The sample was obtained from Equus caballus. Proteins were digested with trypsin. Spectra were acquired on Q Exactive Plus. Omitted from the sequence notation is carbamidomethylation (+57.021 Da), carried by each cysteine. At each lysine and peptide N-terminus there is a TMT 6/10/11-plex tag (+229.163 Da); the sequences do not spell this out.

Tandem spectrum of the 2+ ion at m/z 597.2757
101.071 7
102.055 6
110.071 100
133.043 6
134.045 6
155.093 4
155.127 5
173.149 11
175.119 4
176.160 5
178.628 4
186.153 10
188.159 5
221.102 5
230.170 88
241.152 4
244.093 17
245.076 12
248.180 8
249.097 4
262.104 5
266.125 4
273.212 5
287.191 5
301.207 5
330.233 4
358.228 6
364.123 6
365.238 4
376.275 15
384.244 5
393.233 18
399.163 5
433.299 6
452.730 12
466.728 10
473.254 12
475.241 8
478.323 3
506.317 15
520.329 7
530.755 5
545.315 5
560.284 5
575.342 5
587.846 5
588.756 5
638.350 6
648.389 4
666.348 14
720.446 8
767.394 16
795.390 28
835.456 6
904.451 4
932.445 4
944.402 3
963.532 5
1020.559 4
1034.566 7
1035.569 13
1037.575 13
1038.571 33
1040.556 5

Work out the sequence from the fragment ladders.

The precursor ion at m/z 597.2757 carries charge 2+, so its neutral mass is 1192.537 Da.

In the y series, reading runs from the C-terminus and begins at water plus a proton (19.018):
y1 134.045: +115.027 = D
y2 262.104: +128.059 = Q
y3 399.163: +137.059 = H
MH+ minus the last y ion: 794.38 = residues not identified by this step

b series, N-terminal end first, starting from the mass of a proton (1.007):
b1 393.233: +392.226 = Y with the terminal +229.16
b2 506.317: +113.084 = L/I
b3 666.348: +160.031 = C(+57.02)
b4 795.390: +129.042 = E
b5 932.445: +137.055 = H
Gap from the last b ion to MH+ - H2O: 243.09 = perhaps D + Q, or E + N, or G + W (order unknown)

The match is YICEHQD (calculated mass 1192.539 Da). Caveat: nothing in these steps tells L from I.

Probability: 99%
Peaks accounted for: 101.071 imm Q, 102.055 imm E, 110.071 imm H, 133.043 imm C(cam), 134.045 y1, 230.170 cleaved tag, 244.093 y2-H2O, 245.076 y2-NH3, 262.104 y2, 365.238 a1, 393.233 b1, 399.163 y3, 466.728 b5²⁺, 478.323 a2, 506.317 b2, 530.755 b6²⁺, 638.350 a3, 666.348 b3, 767.394 a4, 795.390 b4, 904.451 a5, 932.445 b5